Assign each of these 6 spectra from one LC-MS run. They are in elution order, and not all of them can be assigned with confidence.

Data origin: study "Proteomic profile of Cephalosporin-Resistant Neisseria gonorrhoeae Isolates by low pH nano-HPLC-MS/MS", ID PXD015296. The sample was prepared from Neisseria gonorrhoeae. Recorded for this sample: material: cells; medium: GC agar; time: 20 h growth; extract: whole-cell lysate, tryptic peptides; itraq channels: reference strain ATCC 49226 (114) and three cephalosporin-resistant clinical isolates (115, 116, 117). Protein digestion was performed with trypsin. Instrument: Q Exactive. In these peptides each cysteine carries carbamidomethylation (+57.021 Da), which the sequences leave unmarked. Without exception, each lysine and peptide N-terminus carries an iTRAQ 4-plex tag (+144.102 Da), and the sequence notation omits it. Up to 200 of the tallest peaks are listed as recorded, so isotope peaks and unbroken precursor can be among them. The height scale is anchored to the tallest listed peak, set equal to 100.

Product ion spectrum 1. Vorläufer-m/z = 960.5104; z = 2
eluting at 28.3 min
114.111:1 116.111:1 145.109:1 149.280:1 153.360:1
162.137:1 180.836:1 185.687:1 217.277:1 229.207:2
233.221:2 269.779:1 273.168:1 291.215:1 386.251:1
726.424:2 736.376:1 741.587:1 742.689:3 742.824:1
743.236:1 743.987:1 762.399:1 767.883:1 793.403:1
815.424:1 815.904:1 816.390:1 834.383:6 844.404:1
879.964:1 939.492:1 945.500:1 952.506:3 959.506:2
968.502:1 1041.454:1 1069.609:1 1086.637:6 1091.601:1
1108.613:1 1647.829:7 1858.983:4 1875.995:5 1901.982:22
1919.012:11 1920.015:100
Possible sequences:
- QLSHSDRPELTQAK plus a sodium ion in place of a proton (+21.982 Da), site not determined, 40%
Fragment matches:
precursor 1920.02
y13 1647.83
y7 952.51
reporter 116.11
y8 1108.61
y8-NH3 1091.60
b1 273.17
reporter 114.11
b7 968.50
y13-NH3^2+ 815.90
y13-H2O^2+ 815.42
y12^2+ 767.88
intact tag 145.11
b2 386.25
y1 291.22

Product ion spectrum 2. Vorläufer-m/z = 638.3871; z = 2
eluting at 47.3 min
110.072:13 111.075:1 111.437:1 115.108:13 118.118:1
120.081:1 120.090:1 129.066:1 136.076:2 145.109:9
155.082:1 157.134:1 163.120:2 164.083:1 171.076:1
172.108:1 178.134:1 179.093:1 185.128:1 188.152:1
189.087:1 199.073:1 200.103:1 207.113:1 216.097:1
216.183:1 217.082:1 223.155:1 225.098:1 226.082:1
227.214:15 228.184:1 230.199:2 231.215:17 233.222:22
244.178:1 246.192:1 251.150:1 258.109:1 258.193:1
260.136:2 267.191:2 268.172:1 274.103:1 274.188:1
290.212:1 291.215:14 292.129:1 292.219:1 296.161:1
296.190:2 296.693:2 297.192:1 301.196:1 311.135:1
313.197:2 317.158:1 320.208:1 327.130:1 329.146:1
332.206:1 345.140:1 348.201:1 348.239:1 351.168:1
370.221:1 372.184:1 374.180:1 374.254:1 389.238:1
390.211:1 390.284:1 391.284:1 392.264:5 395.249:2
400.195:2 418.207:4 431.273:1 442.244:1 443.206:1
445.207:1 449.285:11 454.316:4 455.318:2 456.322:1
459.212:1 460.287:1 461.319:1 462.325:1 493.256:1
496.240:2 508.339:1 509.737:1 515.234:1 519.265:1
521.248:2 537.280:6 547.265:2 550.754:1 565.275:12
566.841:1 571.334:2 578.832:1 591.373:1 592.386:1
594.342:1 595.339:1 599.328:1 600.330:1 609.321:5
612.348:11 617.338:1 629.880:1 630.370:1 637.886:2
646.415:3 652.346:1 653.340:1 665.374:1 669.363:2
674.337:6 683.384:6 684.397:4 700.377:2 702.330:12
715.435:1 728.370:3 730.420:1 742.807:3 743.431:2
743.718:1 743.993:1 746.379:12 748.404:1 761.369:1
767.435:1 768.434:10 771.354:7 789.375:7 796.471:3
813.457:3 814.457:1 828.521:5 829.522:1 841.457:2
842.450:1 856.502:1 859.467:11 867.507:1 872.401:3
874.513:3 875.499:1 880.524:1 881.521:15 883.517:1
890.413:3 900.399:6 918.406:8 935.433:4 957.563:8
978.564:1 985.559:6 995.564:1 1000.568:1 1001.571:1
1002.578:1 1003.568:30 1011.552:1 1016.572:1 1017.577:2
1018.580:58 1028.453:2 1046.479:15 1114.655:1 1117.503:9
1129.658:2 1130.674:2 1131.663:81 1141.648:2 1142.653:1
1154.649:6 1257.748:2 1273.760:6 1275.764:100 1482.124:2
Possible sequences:
- IHIVNLEK with a sodium ion in place of a proton (+21.982 Da) (unlocalised), 90%
Fragment matches:
precursor 1275.76
y7 1018.58
y6 881.52
y1 291.22
imm(H) 110.07
reporter 115.11
y5 768.43
intact tag 145.11
a7 957.56
b7 985.56
b2 395.25
a1 230.20
y4 669.36
b1 258.19
y4-NH3 652.35
b3 508.34
y7-H2O 1000.57
imm(H) 13C 111.08
y2 442.24
precursor-NH3^2+ 629.88
y7-H2O 13C 1001.57
y1-NH3 274.19
y1 13C 292.22

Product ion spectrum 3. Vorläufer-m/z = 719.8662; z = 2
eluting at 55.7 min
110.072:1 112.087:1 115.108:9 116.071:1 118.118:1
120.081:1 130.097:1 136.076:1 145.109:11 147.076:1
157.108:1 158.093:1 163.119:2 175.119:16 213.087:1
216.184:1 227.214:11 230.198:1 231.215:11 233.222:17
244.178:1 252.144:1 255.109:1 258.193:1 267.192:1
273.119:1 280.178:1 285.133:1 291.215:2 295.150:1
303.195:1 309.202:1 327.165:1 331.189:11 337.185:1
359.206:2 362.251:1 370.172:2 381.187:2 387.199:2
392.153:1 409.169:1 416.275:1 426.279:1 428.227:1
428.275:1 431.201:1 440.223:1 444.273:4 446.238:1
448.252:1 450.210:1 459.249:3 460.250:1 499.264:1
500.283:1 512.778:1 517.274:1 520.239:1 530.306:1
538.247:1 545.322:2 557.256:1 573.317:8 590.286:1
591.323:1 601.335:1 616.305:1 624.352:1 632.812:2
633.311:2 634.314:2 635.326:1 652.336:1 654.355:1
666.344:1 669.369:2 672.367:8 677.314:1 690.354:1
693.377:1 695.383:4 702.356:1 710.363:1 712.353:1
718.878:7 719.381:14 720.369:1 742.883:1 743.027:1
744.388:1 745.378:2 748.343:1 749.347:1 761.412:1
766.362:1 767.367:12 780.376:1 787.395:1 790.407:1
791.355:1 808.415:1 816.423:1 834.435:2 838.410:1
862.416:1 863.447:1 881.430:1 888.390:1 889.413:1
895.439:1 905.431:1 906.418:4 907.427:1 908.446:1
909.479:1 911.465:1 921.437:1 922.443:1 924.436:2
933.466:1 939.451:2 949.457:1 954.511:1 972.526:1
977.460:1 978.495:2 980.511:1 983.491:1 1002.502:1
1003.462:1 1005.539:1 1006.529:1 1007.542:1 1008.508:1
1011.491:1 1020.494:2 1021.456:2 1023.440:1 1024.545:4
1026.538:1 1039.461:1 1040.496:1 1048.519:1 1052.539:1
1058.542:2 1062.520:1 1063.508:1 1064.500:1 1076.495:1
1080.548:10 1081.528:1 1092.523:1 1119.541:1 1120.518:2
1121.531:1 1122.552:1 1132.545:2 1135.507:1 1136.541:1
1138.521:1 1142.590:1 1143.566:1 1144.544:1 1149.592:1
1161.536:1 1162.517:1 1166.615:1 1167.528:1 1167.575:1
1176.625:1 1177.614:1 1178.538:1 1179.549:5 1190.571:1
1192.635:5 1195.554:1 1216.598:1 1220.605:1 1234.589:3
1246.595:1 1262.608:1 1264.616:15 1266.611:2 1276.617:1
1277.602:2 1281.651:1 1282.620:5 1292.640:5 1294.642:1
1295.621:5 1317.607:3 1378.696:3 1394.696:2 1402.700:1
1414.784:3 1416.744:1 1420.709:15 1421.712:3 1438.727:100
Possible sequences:
- VDSALDATLPDR with a sodium ion in place of a proton (+21.982 Da); the site is not settled, 90%
Fragment matches:
precursor 1438.73
y1 175.12
b11 1264.62
b6 767.37
intact tag 145.11
reporter 115.11
y6 672.37
a9 1024.55
y3-NH3 370.17
b8 939.45
y3 387.20
b2 359.21
y1-NH3 158.09
y10-H2O 1062.52
b4 517.27
y11 1195.55
y2-NH3 273.12
b9 1052.54
y10-NH3 1063.51
b1 244.18
a1 216.18
imm(R-NH3) 112.09
b3 446.24
y6-H2O 654.36
y11-NH3 1178.54
int(SALD[+21.9819]) 409.17
b8-H2O 921.44
y4 500.28
b4-H2O 499.26
b11-H2O 1246.60
b7 838.41
b3-H2O 428.23
y1-H2O 157.11
b8-H2O 13C 922.44
b10 1149.59
y8-NH3 905.43
y5 601.34

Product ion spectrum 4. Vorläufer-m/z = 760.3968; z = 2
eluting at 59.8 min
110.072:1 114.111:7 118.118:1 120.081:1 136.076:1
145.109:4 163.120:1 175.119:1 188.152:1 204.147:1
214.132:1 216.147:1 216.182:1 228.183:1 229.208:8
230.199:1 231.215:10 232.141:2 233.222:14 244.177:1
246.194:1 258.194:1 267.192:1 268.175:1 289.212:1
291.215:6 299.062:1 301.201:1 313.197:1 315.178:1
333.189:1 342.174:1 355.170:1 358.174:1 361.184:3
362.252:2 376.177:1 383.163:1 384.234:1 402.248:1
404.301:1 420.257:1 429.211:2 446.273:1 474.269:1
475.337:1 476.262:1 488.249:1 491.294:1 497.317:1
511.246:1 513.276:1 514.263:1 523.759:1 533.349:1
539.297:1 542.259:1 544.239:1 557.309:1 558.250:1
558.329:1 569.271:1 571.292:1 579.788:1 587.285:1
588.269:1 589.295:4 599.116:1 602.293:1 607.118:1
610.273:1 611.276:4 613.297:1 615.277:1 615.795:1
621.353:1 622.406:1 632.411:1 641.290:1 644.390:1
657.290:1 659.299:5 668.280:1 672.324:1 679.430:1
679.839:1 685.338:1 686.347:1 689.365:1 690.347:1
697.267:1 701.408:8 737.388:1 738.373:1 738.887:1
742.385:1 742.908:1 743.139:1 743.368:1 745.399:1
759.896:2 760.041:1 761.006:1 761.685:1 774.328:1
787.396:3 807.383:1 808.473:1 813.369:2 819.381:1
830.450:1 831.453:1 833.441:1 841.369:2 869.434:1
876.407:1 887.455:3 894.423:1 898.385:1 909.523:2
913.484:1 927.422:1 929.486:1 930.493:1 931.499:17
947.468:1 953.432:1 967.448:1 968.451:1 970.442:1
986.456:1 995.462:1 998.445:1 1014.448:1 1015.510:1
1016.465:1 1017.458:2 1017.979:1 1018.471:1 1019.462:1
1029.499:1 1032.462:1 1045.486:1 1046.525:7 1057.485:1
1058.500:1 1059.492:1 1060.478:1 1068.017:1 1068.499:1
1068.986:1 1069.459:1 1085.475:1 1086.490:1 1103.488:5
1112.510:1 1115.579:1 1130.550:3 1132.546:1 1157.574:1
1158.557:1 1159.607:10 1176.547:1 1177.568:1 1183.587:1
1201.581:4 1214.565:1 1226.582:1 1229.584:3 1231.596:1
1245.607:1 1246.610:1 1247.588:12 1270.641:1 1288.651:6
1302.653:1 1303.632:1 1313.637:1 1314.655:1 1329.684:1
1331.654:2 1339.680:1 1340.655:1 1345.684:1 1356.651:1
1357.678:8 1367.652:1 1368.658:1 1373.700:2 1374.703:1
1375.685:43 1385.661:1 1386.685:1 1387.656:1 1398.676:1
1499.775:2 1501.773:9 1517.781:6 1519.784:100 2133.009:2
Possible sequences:
- SELDTEGFLAK, carrying a sodium ion in place of a proton (+21.982 Da) at an undetermined site, 90%
Fragment matches:
precursor 1519.78
y7 931.50
y9 1159.61
reporter 114.11
y8 1046.53
y10 1288.65
y1 291.22
intact tag 145.11
b4 589.30
a10 1201.58
b2 361.18
b10 1229.58
y2 362.25
b1 232.14
b6 841.37
a6 813.37
b3 474.27
y5 679.43
y6 830.45
a1 204.15
y10-H2O 1270.64
y8-NH3 1029.50
a2 333.19
a3 446.27
y3 475.34
b7 898.39
y7-H2O 913.48
b5 690.35
y6 13C 831.45
imm(F) 120.08
y4 622.41

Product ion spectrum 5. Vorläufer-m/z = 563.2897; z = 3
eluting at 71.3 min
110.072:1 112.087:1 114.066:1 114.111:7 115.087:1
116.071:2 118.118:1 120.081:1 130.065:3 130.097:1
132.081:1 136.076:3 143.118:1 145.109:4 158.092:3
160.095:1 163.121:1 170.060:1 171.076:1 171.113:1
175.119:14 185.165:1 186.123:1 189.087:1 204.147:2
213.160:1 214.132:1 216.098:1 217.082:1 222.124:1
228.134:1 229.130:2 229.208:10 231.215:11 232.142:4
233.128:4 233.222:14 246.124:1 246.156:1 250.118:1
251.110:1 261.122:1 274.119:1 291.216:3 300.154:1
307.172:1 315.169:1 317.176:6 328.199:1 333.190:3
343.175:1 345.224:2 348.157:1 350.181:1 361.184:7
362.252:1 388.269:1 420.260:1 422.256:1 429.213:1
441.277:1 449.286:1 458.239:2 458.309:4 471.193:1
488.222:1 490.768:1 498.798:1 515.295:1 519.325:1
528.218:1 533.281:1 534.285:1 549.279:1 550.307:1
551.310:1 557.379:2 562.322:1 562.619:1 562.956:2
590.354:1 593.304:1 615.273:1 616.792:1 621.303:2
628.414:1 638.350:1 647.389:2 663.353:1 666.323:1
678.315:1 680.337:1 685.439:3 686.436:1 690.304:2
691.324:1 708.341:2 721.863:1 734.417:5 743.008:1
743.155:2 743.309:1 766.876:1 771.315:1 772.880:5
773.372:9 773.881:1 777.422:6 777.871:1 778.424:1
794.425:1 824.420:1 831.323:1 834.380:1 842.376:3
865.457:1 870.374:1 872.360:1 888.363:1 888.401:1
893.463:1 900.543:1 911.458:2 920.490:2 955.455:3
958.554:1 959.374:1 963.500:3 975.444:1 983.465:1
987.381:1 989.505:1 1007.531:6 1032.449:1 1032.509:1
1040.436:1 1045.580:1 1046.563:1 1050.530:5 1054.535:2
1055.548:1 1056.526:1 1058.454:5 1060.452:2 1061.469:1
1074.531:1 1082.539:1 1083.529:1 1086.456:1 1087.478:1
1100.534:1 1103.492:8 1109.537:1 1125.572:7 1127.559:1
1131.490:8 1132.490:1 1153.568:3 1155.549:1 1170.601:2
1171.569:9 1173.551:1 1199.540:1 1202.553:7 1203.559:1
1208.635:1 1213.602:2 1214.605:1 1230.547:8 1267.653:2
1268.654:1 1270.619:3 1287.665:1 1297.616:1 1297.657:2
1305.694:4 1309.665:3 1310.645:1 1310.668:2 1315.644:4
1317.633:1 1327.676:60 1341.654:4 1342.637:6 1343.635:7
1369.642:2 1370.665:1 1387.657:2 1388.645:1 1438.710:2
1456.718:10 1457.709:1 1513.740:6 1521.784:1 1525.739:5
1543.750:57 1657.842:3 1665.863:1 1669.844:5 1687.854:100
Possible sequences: no peptide assigned

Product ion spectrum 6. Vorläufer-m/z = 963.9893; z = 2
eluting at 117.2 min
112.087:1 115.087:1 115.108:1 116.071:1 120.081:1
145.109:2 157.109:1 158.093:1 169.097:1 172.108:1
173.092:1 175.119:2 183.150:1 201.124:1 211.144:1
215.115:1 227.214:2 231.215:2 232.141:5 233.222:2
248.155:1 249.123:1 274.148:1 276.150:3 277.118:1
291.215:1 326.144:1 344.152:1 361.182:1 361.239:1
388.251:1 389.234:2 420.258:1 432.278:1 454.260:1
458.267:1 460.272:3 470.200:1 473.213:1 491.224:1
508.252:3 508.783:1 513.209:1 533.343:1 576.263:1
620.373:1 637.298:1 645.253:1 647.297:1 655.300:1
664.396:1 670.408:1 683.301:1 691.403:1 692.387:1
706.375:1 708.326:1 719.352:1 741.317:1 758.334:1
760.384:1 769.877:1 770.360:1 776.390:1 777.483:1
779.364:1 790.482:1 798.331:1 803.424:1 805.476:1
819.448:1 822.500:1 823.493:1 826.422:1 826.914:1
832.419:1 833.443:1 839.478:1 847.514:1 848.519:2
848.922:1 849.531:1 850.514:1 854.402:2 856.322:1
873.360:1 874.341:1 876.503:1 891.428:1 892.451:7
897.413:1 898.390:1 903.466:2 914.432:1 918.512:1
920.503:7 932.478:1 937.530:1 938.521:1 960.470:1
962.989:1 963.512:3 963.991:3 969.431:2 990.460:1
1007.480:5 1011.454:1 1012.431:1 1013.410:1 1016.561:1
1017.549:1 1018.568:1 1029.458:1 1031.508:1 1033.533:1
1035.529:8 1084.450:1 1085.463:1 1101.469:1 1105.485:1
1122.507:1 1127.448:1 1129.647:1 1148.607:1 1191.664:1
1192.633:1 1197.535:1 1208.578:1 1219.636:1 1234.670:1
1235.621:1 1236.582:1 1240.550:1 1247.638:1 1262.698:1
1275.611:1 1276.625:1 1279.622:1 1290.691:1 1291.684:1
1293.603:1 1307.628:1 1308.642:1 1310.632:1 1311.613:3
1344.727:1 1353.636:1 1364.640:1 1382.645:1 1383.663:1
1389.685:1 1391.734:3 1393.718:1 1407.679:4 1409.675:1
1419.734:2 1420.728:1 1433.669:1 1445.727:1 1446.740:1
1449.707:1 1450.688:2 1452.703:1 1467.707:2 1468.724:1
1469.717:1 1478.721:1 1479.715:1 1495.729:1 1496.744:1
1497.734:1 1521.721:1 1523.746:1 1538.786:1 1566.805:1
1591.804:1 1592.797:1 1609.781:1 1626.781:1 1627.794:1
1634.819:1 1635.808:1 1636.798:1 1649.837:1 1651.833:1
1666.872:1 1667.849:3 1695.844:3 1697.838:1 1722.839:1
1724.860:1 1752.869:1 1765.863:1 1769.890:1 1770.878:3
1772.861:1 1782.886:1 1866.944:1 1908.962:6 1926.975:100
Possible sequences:
- MIAPILDDIAAEFEGR and a sodium ion in place of a proton (+21.982 Da), position not fixed by the fragments, 90%
Fragment matches:
precursor 1926.98
b8 1035.53
b7 920.50
y8 892.45
y2 232.14
y9 1007.48
a14 1667.85
b1 276.15
precursor^2+ 963.99
b3 460.27
b14 1695.84
y4 508.25
a12 1391.73
y13-NH3 1450.69
b2 389.23
y13 1467.71
b12 1419.73
intact tag 145.11
y1 175.12
a1 248.16
reporter 115.11
b12 13C 1420.73
b15 1752.87
y14-NH3 1521.72
a11 1262.70
y1-NH3 158.09
y7 779.36
b11 1290.69
imm(F) 120.08
y14^2+ 769.88
y2-NH3 215.12
a2 361.24
y11-NH3 1240.55
y15 1651.83
a15 1724.86
y9-NH3 990.46
imm(R-NH3) 112.09
a3 432.28
y3 361.18
y15^2+ 826.42
y6 708.33
y15-NH3 1634.82
y13-H2O 1449.71
b9 1148.61
b5 670.41
int(PILD[+21.9819]D) 576.26
b13 1566.81
y4-NH3 491.22
y15-NH3 13C 1635.81
y5 637.30
b11 13C 1291.68
y1-H2O 157.11
y15-NH3 13C2 1636.80
y12-NH3 1353.64